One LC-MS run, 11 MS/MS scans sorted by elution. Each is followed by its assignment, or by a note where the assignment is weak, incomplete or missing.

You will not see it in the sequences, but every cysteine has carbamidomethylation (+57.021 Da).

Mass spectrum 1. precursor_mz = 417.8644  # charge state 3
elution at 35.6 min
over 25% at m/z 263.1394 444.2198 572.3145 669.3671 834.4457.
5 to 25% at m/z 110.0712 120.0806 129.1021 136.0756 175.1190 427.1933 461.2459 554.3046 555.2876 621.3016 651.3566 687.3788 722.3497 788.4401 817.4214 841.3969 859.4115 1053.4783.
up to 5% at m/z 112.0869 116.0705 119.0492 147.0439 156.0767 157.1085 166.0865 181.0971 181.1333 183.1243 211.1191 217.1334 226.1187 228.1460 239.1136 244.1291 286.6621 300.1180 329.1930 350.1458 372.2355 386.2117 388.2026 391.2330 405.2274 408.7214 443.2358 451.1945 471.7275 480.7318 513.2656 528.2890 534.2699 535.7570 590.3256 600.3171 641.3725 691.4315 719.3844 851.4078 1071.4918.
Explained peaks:
mz,ion
175.1190,y1
405.2274,y3
534.2699,y4
621.3016,y5
722.3497,y6
859.4115,y7
480.7318,y8++
157.1085,y1-H2O
388.2026,y3-NH3
841.3969,y7-H2O
471.7275,y8-H2O++
1071.4918,y9-NH3
535.7570,y9-H2O++
110.0712,immonium H
112.0869,immonium R-NH3
136.0756,immonium Y
Proposed peptides:
1. YQTHTSEMVR [90%]

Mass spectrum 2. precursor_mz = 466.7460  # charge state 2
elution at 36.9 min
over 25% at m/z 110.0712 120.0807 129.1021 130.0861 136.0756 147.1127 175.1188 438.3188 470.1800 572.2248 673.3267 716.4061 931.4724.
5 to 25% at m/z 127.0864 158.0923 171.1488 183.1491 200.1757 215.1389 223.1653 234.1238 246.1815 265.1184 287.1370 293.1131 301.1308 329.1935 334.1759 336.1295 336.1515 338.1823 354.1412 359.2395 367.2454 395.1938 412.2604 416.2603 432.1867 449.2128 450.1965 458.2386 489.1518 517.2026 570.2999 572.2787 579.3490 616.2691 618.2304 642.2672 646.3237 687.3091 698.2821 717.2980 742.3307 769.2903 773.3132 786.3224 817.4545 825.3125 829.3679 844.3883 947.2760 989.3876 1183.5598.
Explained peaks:
mz,ion
147.1127,y1
246.1815,y2
579.3490,y5
716.4061,y6
817.4545,y7
354.1412,b3
517.2026,b4
616.2691,b5
687.3091,b6
129.1021,y1-H2O
130.0861,y1-NH3
336.1295,b3-H2O
334.1759,internal-YVA
110.0712,immonium H
136.0756,immonium Y
Proposed peptides:
1. DTHYVAVK [99%]

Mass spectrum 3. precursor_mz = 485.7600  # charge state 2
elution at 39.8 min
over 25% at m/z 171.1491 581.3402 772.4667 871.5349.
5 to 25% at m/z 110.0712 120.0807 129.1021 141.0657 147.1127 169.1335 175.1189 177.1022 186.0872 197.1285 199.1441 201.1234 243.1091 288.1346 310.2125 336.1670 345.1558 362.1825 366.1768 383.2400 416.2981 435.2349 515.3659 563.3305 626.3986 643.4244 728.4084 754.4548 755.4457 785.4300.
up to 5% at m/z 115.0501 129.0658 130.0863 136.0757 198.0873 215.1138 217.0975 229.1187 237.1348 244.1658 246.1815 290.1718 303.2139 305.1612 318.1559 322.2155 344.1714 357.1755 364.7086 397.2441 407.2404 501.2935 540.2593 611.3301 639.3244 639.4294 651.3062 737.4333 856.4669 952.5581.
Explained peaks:
mz,ion
147.1127,y1
246.1815,y2
383.2400,y3
581.3402,y5
728.4084,y6
364.7086,y6++
785.4300,y7
856.4669,y8
115.0501,b2
186.0872,b3
243.1091,b4
129.1021,y1-H2O
130.0863,y1-NH3
563.3305,y5-H2O
215.1138,a4
318.1559,internal-PTH-H2O
336.1670,internal-PTH
435.2349,internal-PTHV
110.0712,immonium H
120.0807,immonium F
Proposed peptides:
1. GGAGFPTHVK [99%]

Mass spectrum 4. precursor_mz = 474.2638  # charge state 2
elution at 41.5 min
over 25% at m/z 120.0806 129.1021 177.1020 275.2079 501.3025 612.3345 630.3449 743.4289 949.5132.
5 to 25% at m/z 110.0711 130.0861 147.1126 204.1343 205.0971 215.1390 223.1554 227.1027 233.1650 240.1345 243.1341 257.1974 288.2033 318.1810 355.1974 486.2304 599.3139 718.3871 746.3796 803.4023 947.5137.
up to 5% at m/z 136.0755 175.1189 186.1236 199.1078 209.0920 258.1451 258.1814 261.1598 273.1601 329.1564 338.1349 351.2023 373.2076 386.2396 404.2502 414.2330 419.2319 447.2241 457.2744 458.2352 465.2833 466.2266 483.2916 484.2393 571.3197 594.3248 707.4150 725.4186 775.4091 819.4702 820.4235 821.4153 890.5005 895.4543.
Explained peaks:
mz,ion
147.1126,y1
275.2079,y2
404.2502,y3
501.3025,y4
630.3449,y5
743.4289,y6
890.5005,y7
205.0971,b2
318.1810,b3
447.2241,b4
129.1021,y1-H2O
130.0861,y1-NH3
257.1974,y2-H2O
258.1814,y2-NH3
386.2396,y3-H2O
483.2916,y4-H2O
612.3345,y5-H2O
725.4186,y6-H2O
177.1020,a2
419.2319,a4
947.5137,parent
199.1078,internal-EP-CO
209.0920,internal-EP-H2O
215.1390,internal-IE-CO
227.1027,internal-EP
233.1650,internal-FI-CO
240.1345,internal-EK-H2O
243.1341,internal-IE
258.1451,internal-EK
261.1598,internal-FI
355.1974,internal-PEK
484.2393,internal-EPEK
120.0806,immonium F
Proposed peptides:
1. GFIEPEKK [99%]

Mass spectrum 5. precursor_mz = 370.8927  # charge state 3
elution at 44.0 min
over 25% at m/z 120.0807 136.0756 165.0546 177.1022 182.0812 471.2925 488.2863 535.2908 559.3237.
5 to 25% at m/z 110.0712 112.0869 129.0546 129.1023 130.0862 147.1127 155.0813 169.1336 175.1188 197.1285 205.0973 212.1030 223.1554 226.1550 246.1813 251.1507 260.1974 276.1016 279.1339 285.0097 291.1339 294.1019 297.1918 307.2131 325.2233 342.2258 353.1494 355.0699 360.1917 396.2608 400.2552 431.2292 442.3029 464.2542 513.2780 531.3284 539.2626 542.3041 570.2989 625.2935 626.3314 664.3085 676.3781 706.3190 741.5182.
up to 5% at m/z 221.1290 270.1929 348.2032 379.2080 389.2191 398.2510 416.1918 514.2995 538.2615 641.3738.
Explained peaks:
mz,ion
147.1127,y1
246.1813,y2
442.3029,y4
270.1929,b2
398.2510,b3
513.2780,b4
570.2989,b5
129.1023,y1-H2O
130.0862,y1-NH3
542.3041,a5
112.0869,immonium R-NH3
Proposed peptides:
1. RIQN[Deamidated]GVPVVK [90%]

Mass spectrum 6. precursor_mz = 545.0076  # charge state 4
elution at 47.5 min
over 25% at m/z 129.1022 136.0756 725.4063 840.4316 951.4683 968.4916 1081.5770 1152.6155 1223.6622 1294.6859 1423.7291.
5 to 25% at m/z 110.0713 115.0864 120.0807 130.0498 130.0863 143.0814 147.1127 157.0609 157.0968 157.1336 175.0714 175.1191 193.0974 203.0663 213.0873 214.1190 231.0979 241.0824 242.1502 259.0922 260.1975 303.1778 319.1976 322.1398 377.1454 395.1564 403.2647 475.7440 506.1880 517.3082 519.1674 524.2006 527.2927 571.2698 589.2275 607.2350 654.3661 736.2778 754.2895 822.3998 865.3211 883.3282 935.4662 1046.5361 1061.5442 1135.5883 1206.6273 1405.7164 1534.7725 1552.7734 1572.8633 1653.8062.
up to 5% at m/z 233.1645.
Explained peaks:
mz,ion
147.1127,y1
403.2647,y4
517.3082,y5
654.3661,y6
725.4063,y7
840.4316,y8
968.4916,y9
1081.5770,y10
1152.6155,y11
1294.6859,y13
1423.7291,y14
1552.7734,y15
1653.8062,y16
203.0663,b2
524.2006,b5
754.2895,b7
883.3282,b8
129.1022,y1-H2O
130.0863,y1-NH3
951.4683,y9-NH3
475.7440,y9-H2O++
1135.5883,y11-NH3
1206.6273,y12-NH3
1405.7164,y14-H2O
1534.7725,y15-H2O
506.1880,b5-H2O
607.2350,b6-H2O
736.2778,b7-H2O
865.3211,b8-H2O
175.0714,a2
115.0864,internal-AA-CO
143.0814,internal-AA
213.0873,internal-TE-H2O
214.1190,internal-AAA
231.0979,internal-TE
241.0824,internal-EE-H2O
242.1502,internal-LQ
259.0922,internal-EE
322.1398,internal-GYT
110.0713,immonium H
136.0756,immonium Y
Proposed peptides:
1. SDGYTTEEAAALQDAHNAGKK [99%]

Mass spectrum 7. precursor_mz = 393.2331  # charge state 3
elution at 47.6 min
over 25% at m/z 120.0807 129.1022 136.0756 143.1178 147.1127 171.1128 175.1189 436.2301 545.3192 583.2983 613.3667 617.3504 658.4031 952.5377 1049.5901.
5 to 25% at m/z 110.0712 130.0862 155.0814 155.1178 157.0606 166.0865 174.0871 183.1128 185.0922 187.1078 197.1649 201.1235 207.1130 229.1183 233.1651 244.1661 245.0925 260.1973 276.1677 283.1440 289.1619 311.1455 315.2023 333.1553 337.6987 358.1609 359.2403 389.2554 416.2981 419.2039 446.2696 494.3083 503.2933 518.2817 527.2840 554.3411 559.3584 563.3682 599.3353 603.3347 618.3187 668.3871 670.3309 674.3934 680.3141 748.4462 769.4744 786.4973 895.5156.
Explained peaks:
mz,ion
175.1189,y1
416.2981,y3
563.3682,y4
748.4462,y6
895.5156,y7
952.5377,y8
1049.5901,y9
674.3934,y5-NH3
207.1130,b4-NH3++
120.0807,immonium F
Proposed peptides:
1. KPGFGQFIKR [98%]

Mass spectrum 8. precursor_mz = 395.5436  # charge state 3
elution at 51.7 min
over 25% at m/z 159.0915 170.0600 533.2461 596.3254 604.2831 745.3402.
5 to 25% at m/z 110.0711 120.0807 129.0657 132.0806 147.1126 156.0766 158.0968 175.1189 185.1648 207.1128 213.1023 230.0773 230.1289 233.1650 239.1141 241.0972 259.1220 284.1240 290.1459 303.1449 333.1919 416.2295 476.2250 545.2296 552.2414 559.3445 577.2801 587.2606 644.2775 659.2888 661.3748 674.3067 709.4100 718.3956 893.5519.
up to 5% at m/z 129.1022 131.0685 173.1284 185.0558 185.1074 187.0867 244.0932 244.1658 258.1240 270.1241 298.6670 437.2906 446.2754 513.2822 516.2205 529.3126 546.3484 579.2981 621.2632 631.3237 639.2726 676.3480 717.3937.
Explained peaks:
mz,ion
175.1189,y1
596.3254,y5
298.6670,y5++
709.4100,y6
230.0773,b2
579.2981,y5-NH3
110.0711,immonium H
120.0807,immonium F
Proposed peptides:
1. DNVFIGNHLR [55%]

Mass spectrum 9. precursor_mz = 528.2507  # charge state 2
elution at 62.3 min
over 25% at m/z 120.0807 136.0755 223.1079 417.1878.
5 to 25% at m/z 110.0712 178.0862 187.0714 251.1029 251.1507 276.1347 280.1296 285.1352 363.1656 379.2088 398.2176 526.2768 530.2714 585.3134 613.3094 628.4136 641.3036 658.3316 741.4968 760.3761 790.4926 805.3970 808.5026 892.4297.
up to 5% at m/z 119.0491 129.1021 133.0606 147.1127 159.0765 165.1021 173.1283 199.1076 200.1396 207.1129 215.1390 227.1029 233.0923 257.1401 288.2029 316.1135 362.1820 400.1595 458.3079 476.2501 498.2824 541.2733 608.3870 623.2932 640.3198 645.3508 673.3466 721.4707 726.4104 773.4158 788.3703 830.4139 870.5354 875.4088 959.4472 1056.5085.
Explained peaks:
mz,ion
133.0606,y1
280.1296,y2
417.1878,y3
530.2714,y4
658.3316,y5
805.3970,y6
892.4297,y7
251.1029,b2
400.1595,y3-NH3
641.3036,y5-NH3
788.3703,y6-NH3
875.4088,y7-NH3
233.0923,b2-H2O
223.1079,a2
251.1507,internal-IH
257.1401,internal-HF-CO
276.1347,internal-FQ
285.1352,internal-HF
363.1656,internal-SFQ
379.2088,internal-QIH
398.2176,internal-IHF
476.2501,internal-SFQI
526.2768,internal-FQIH
110.0712,immonium H
120.0807,immonium F
136.0755,immonium Y
Proposed peptides:
1. YSFQIHFN [99%]

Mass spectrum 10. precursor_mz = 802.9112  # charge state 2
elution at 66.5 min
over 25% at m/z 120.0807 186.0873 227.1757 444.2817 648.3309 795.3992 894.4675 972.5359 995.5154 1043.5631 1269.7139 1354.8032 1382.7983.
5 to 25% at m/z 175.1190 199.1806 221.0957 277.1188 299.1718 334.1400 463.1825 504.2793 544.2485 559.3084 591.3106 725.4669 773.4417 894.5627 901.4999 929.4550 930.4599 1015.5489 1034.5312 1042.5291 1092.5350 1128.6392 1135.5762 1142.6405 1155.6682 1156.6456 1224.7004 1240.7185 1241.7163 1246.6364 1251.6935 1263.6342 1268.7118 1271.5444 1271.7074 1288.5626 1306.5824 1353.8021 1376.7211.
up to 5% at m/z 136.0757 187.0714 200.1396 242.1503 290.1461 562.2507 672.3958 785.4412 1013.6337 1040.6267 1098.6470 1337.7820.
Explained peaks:
mz,ion
444.2817,y4
559.3084,y5
672.3958,y6
773.4417,y7
901.4999,y8
972.5359,y9
1142.6405,y11
187.0714,b2
334.1400,b3
463.1825,b4
562.2507,b5
242.1503,internal-VAA
120.0807,immonium F
Proposed peptides:
1. DAFEVAAQTIDPSIK [99%]

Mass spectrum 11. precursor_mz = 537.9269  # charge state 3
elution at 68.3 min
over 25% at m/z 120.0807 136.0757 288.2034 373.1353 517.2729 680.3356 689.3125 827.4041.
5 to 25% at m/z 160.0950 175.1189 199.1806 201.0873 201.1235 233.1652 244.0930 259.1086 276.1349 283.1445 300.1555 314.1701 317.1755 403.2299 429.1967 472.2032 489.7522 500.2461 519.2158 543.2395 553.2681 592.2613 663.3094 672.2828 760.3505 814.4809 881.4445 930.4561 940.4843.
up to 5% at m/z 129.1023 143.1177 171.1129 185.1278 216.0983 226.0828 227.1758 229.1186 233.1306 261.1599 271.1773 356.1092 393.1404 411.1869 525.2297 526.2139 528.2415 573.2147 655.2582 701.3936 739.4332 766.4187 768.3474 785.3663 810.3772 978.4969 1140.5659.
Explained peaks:
mz,ion
175.1189,y1
288.2034,y2
403.2299,y3
517.2729,y4
680.3356,y5
827.4041,y6
940.4843,y7
1140.5659,y9
244.0930,b2
373.1353,b3
472.2032,b4
543.2395,b5
672.2828,b6
785.3663,b7
271.1773,y2-NH3
500.2461,y4-NH3
663.3094,y5-NH3
810.3772,y6-NH3
226.0828,b2-H2O
356.1092,b3-NH3
525.2297,b5-H2O
526.2139,b5-NH3
655.2582,b6-NH3
768.3474,b7-NH3
216.0983,a2
143.1177,internal-VA-CO
171.1129,internal-VA
201.0873,internal-AE
201.1235,internal-EV-CO
229.1186,internal-EV
233.1652,internal-LF-CO
261.1599,internal-LF
300.1555,internal-EVA
314.1701,internal-AEL
393.1404,internal-YND
429.1967,internal-EEVA
553.2681,internal-ELFY
120.0807,immonium F
136.0757,immonium Y
Proposed peptides:
1. NEEVAELFYNDLR [99%]

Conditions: Proteins were subjected to digestion with trypsin. The instrument was Orbitrap Exploris 480.